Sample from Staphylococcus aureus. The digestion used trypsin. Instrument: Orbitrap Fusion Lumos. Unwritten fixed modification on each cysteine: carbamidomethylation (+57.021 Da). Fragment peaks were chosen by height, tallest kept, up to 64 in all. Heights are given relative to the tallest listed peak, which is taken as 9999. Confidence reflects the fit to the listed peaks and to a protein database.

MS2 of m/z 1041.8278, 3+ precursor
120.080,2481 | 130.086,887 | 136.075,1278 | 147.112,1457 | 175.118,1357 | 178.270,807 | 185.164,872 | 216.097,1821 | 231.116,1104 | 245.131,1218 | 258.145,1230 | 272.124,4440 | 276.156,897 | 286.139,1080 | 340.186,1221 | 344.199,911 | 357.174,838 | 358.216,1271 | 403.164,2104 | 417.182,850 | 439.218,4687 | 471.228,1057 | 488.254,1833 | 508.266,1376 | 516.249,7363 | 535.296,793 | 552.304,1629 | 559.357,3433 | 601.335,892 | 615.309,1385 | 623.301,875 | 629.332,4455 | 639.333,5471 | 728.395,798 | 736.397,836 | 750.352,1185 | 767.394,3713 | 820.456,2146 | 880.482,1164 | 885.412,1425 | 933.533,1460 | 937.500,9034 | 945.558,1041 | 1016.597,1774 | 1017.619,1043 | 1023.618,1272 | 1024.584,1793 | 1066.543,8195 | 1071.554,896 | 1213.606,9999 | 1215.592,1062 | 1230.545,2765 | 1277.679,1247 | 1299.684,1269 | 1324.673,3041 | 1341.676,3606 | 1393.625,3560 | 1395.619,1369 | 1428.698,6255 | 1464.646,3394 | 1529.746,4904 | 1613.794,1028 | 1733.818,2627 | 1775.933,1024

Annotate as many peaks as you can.
147.11	y1 +K
276.16	y2 +E
439.22	y3 +Y
552.30	y4 +L
639.33	y5 +S
767.39	y6 +Q
880.48	y7 +L
937.50	y8 +G
1066.54	y9 +E
1213.61	y10 +F
1341.68	y11 +Q
1428.70	y12 +S
1529.75	y13 +T
1733.82	y15 +GF
272.12	b3 +GDV
403.16	b4 +M
516.25	b5 +L
629.33	b6 +I
728.40	b7 +V
130.09	y1-NH3
258.15	y2-H2O
488.25	a5
601.34	a6
216.10	internal NT
231.12	internal VM
245.13	internal ML
344.20	internal VML
358.22	internal MLI
120.08	F immonium
136.08	Y immonium

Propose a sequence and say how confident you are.
GDVMLIVNTASECGFTSQFEGLQSLYEK
Certainty: 99%

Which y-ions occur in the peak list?
y1, y2, y3, y4, y5, y6, y7, y8, y9, y10, y11, y12, y13 and y15.

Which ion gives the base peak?
Identity of m/z 1213.606: y10 - the last 10 residues (FEGLQSLYEK), charge 1+.

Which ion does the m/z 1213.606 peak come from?
m/z 1213.606 is identified as y10, representing the last 10 residues (FEGLQSLYEK), charge 1+.